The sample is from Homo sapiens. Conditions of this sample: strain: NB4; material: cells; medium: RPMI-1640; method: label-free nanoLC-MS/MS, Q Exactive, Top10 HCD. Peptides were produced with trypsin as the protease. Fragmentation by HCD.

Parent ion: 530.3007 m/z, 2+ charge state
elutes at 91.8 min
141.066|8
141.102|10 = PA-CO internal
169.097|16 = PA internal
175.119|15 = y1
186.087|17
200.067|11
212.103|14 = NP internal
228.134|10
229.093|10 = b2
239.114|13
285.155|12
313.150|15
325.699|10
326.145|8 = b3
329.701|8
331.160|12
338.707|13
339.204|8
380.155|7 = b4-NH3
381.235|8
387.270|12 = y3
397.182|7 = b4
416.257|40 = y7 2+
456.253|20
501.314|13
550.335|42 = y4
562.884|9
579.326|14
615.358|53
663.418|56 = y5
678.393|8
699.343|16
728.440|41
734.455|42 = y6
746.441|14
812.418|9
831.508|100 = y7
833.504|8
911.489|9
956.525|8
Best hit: [Carbamyl]-ANPALYVLR
Posterior probability: 99%
PTMs: carbamylation on the N-terminus; Elemental formula: C48H78N14O13; Precursor mass error: -0.4 ppm; Matched intensity: 51%; Species: Homo sapiens